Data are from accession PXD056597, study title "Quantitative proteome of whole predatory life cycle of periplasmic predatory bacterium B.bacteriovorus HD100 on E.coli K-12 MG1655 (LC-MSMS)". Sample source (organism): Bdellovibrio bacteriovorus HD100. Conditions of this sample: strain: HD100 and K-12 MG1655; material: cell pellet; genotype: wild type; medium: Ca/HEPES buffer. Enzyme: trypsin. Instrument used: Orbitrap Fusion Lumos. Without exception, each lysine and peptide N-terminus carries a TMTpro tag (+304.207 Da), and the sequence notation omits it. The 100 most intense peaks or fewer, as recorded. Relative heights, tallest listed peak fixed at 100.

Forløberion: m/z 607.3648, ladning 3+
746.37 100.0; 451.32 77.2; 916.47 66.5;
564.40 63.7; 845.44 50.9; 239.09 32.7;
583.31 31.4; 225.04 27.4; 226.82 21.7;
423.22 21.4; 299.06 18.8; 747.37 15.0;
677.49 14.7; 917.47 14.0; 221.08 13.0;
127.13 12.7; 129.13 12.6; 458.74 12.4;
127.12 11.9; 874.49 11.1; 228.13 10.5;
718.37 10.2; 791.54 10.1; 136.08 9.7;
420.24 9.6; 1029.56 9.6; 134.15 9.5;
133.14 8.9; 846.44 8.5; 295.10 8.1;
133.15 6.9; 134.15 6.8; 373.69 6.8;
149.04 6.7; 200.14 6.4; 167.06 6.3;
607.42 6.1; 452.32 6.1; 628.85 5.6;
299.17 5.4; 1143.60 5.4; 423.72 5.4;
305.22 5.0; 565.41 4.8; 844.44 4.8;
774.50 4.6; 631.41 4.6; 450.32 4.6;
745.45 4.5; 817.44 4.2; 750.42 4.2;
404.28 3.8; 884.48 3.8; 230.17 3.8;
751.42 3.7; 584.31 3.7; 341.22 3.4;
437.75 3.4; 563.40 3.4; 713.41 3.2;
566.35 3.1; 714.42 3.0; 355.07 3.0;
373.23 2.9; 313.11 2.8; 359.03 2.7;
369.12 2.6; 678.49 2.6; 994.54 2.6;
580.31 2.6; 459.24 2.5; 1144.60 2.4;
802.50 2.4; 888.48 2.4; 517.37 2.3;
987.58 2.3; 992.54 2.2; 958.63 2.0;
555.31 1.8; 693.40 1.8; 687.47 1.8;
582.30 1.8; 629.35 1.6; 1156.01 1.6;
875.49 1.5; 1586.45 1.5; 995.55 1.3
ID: DYYVALNLLK
Estimated probability: 99%
Close rivals: n/a
Molecular formula: C74[13C]14H140N14[15N]4O22 | Theoretical neutral mass: 1819.0741 Da | Error: -0.8 ppm | Intensity explained: 68% | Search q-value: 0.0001 | Protein's organism: Bdellovibrio bacteriovorus | Neutral mass: 1819.073 Da | Residues the ladder does not order: none
Peak identities: 127.12 -> reporter, 127.13 -> reporter, 129.13 -> reporter, 133.14 -> reporter, 133.15 -> reporter, 134.15 -> reporter, 134.15 -> reporter, 136.08 -> Y immonium, 200.14 -> int(LN-28), 228.13 -> int(LN), 299.17 -> int(ALN), 305.22 -> cleaved tag, 341.22 -> int(LNL), 420.24 -> b1, 451.32 -> y1, 452.32 -> y1 isotope, 555.31 -> a2, 564.40 -> y2, 565.41 -> y2 isotope, 583.31 -> b2, 584.31 -> b2 isotope, 677.49 -> y3, 678.49 -> y3 isotope, 718.37 -> a3, 746.37 -> b3, 747.37 -> b3 isotope, 774.50 -> y4-17, 791.54 -> y4, 817.44 -> a4, 845.44 -> b4, 846.44 -> b4 isotope, 888.48 -> a5, 916.47 -> b5, 917.47 -> b5 isotope, 958.63 -> y6-17, 1029.56 -> b6, 1143.60 -> b7, 1144.60 -> b7 isotope